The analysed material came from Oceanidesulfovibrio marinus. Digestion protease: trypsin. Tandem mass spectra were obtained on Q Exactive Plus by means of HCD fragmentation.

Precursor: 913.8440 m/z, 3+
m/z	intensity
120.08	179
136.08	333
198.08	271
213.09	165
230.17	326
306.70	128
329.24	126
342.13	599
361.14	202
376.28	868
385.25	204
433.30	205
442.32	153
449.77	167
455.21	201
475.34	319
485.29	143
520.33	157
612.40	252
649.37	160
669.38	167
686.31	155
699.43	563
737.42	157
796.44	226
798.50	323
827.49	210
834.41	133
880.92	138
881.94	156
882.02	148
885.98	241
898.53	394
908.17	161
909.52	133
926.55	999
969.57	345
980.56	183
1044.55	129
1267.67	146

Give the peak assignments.
926.55 -> b6, 376.28 -> y1, 342.13 -> internal PDE, 699.43 -> b4, 898.53 -> y6, 969.57 -> y7, 136.08 -> immonium Y, 230.17 -> tag ion, 798.50 -> b5, 475.34 -> y2, 612.40 -> y3, 827.49 -> y5, 455.21 -> internal PDEL, 449.77 -> y6++, 213.09 -> internal PD, 908.17 -> precursor-NH3+++, 442.32 -> b2, 1267.67 -> b9, 485.29 -> y7++, 909.52 -> b6-NH3, 306.70 -> y3++, 329.24 -> b1

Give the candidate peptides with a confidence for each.
(tmt)-VIQEVQPDELYNLAAQSHVK(tmt)
Reliability: 99%